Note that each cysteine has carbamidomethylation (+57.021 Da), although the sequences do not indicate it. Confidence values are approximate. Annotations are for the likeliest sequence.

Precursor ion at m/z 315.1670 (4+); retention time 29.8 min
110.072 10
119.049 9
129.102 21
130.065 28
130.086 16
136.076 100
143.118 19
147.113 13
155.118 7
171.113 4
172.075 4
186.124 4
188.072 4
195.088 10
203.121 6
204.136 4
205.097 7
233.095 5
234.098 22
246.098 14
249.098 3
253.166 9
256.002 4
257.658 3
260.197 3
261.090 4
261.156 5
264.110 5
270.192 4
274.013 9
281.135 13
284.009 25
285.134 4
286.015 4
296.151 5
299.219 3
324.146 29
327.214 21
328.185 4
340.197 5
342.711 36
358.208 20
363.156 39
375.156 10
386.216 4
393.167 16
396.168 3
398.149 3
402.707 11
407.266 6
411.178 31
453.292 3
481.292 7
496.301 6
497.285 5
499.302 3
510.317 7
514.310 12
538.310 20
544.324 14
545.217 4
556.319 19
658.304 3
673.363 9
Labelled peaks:
110.07,Imm-H
129.10,y1-H2O
130.09,y1-NH3
136.08,Imm-Y
143.12,int GL-CO
147.11,y1
171.11,int GL
186.12,y2-H2O
204.14,y2
257.66,y5(2+)
261.16,y3
270.19,int LR
296.15,a2
324.15,b2
327.21,int GLR
340.20,y4-H2O
342.71,y7(2+)
358.21,y4
393.17,b3-H2O
411.18,b3
497.29,y5-NH3
514.31,y5
Plausible peptides:
#1 HWSYGLRPGGK [99%]
PTMs: none; Precursor error: -2.0 ppm; Bonds covered: 8 of 10; Stretches of unproven order: H1-W2, G5-L6

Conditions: Organism of origin: Homo sapiens. Fragmentation was carried out by HCD.